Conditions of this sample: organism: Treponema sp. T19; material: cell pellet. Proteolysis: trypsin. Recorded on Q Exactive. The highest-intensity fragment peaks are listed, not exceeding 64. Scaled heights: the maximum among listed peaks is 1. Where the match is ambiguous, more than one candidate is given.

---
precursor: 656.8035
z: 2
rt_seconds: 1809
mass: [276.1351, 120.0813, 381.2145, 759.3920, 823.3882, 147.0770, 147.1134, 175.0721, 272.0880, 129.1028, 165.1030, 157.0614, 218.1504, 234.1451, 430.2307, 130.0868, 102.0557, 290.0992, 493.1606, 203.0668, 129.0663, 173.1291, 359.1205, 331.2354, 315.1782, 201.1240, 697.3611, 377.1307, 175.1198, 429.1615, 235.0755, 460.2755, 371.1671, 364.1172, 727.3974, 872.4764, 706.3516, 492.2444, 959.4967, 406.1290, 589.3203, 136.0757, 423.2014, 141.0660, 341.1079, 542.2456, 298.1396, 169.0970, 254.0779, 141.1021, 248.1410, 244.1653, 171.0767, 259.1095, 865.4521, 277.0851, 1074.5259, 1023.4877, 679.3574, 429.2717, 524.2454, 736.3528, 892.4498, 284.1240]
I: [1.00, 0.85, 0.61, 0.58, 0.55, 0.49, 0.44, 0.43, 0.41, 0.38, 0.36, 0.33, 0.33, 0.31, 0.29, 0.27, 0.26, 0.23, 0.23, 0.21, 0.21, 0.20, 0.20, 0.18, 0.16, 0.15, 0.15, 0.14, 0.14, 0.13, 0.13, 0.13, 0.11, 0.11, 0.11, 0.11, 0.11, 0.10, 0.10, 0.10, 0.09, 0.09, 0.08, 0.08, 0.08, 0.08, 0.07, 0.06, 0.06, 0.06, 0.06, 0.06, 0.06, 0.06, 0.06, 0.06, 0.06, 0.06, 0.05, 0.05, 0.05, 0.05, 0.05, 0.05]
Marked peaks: {"E immonium": 102.0557, "y1-H2O": 129.1028, "y1-NH3": 130.0868, "a2": 147.0770, "y1": 147.1134, "b2-H2O": 157.0614, "b2": 175.0721, "y2-NH3": 201.1240, "y2": 218.1504, "b3-H2O": 272.0880, "b3": 290.0992, "y3": 331.2354, "b4-H2O": 359.1205, "int(SM[+15.9949]E)": 364.1172, "b4": 377.1307, "int(M[+15.9949]EE)": 406.1290, "y4": 460.2755, "int(SM[+15.9949]EE)": 493.1606, "y5": 589.3203, "y6": 736.3528, "y7-CH4SO": 759.3920, "y7": 823.3882, "y8-CH4SO": 872.4764}
Ranked matches:
1. SSDSLSM[+15.9949]EEIAK - almost certain
Modifications: oxidation on M7
Calculated monoisotopic mass: 1311.5864 Da
Mass error: +4.6 ppm
Matched intensity: 48%
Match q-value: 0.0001
Residues the ladder does not order: none
Likely also present: RPVQESPASNTAPSLPADK [z=3] - y4 430.2307, b6 697.3611, y7 727.3974, b8 865.4521